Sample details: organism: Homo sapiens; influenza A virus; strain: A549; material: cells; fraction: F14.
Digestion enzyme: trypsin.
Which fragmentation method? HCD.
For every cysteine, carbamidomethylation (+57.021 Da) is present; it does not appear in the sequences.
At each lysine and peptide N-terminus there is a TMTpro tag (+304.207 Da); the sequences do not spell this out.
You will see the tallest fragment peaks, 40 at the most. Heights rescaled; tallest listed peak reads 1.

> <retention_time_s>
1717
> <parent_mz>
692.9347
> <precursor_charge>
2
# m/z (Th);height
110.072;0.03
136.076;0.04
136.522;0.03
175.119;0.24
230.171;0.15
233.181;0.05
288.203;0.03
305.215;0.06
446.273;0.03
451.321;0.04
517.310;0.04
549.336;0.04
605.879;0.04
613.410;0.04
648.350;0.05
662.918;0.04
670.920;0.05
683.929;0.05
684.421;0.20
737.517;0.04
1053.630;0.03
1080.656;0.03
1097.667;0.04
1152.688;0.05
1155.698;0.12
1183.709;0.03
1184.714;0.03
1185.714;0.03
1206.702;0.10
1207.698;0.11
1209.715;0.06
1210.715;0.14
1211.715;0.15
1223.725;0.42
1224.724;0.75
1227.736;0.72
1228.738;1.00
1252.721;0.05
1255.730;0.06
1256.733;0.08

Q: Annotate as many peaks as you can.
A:
175.119 y(1)
288.203 y(2)
305.215 intact tag
446.273 y(4)
517.310 y(5)
549.336 b(5)^2
605.879 b(6)^2
648.350 y(6)
683.929 precursor-18^2
684.421 precursor-17^2
737.517 b(1)
1097.667 b(5)

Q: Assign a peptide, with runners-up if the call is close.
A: KMAGTIR - 0.99

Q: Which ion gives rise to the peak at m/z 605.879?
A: m/z 605.879 is assigned as b(6)^2, that is, the first 6 residues (KMAGTI), charge 2+.

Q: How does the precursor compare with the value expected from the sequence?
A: Against the calculated m/z of 692.9331, the error is +2.2 ppm.